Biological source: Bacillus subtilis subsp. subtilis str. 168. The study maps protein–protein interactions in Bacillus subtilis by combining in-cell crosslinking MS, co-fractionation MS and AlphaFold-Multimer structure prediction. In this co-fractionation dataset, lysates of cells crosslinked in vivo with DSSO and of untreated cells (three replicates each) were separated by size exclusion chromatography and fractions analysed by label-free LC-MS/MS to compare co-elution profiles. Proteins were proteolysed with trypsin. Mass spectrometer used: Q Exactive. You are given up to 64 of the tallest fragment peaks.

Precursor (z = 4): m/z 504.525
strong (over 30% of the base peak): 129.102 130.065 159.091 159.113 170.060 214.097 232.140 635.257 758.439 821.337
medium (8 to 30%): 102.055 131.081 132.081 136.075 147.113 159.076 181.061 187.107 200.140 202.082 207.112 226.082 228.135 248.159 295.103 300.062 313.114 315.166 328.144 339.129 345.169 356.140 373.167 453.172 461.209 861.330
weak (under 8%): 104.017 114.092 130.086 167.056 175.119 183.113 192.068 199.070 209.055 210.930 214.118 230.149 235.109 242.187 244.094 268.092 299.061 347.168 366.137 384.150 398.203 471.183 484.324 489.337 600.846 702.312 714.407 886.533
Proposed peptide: ENSASVNLSNLKPGDKLTK
Confidence: 0.99
Formula: C85H147N25O31 | Explained intensity: 21% | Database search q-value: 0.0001 | Protein: Major biofilm matrix component (tasA, P54507) | Position in protein: 50-68 | Protein's organism: Bacillus subtilis | Measured neutral mass: 2014.071 Da | Residues whose order the peaks leave open: E1-N2, S3-V6, S9-L11, P13-D15, K16-L17
Labelled peaks: a1 (102.06) | y1-H2O (129.10) | y1-NH3 (130.09) | y1 (147.11) | b2-H2O (226.08) | y2-H2O (230.15) | b2 (244.09) | y2 (248.16) | b3-H2O (313.11) | b4-H2O (384.15) | b5-H2O (471.18) | y4 (489.34) | y11++ (600.85) | b7 (702.31) | y13++ (714.41) | y7 (758.44) | y8 (886.53)